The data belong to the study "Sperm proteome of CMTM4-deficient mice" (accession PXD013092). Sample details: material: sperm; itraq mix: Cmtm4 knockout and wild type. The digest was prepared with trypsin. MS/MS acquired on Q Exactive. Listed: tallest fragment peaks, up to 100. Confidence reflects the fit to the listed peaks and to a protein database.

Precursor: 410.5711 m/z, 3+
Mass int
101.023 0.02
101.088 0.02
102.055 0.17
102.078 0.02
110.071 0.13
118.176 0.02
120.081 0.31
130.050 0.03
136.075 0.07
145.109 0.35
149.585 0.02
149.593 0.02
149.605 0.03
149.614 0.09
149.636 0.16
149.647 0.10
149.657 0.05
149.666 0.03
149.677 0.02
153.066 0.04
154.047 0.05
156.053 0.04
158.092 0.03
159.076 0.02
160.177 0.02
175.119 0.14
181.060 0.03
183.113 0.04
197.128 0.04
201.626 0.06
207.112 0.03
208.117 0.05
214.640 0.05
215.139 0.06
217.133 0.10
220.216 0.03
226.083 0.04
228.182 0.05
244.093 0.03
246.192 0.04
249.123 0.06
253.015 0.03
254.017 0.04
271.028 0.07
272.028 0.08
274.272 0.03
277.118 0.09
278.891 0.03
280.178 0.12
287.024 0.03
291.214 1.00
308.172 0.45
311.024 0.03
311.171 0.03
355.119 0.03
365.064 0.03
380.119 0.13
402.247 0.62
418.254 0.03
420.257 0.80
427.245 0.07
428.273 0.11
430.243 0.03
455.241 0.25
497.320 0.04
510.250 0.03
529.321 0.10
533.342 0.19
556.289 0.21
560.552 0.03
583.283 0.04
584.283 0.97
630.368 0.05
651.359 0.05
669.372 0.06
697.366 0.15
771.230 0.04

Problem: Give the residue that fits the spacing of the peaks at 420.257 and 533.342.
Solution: The difference is 113.085, which corresponds to leucine or isoleucine (L/I), residue mass 113.084.

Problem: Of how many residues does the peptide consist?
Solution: Residue count: 7.

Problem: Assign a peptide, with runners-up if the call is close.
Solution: [+144.1021]-YFELLEK[+144.1021]
Assignment confidence: 0.85
Close rivals: [+144.1021]-YFEILEK[+144.1021] (0.10)

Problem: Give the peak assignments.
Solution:
m/z 291.214: y1
m/z 584.283: b3
m/z 420.257: y2
m/z 402.247: y2-H2O
m/z 308.172: b1
m/z 145.109: cleaved tag
m/z 120.081: imm F
m/z 455.241: b2
m/z 556.289: a3
m/z 533.342: y3
m/z 102.055: imm E
m/z 697.366: b4
m/z 280.178: a1
m/z 277.118: FE internal
m/z 427.245: a2
m/z 136.075: imm Y
m/z 669.372: a4
m/z 249.123: FE-CO internal
m/z 201.626: y2-H2O++

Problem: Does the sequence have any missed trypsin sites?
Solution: Missed sites: 0.

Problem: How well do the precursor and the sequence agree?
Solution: The calculated m/z equals 410.5722; accordingly, the error equals -2.6 ppm.

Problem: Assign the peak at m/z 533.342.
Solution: m/z 533.342: y3, the last 3 residues (LEK), charge 1+.

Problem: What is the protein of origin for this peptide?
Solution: Cation channel sperm-associated protein 2 (Catsper2, A2ARP9), residues 557 to 563 (not unique: other genes encoding it, 1).